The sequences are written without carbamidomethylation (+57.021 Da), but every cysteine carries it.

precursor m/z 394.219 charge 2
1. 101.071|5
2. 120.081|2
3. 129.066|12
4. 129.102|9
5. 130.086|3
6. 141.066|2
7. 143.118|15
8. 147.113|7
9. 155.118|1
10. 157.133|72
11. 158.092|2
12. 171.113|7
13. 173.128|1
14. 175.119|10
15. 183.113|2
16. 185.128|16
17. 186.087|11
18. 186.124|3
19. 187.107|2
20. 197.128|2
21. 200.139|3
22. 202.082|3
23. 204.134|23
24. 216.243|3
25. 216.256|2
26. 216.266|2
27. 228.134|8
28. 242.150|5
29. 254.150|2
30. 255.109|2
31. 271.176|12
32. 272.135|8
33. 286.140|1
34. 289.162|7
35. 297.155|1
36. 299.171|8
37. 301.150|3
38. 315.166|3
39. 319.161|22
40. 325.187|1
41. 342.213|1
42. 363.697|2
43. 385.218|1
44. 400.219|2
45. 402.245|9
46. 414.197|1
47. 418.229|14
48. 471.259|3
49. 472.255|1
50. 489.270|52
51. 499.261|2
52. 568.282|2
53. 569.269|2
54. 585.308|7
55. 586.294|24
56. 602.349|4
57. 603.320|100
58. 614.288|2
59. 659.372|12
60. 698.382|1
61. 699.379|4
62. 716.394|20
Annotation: 147.113 [y1 +K], 204.134 [y2 +G], 319.161 [y3 +D], 418.229 [y4 +V], 489.270 [y5 +A], 602.349 [y6 +L], 659.372 [y7 +G], 716.394 [y8 +G], 129.066 [b2 +AG], 186.087 [b3 +G], 299.171 [b4 +L], 129.102 [y1-18], 130.086 [y1-17], 186.124 [y2-18], 187.107 [y2-17], 301.150 [y3-18], 400.219 [y4-18], 471.259 [y5-18], 698.382 [y8-18], 101.071 [a2], 158.092 [a3], 271.176 [a4], 228.134 [internal-GGL], 242.150 [internal-GLA], 286.140 [internal-AVD]
Ranking:
1. AGGLAVDGK: secure, 99%
Matched intensity: 43% | Bond coverage: 8 of 8

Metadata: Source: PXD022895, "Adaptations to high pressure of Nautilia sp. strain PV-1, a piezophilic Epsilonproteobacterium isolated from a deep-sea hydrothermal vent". The sample originates from Nautilia sp. PV-1. Sample details: strain: PV-1; material: cells; genome: NZ_CP026530. The proteins had been digested by trypsin. The spectra were recorded on Q Exactive HF.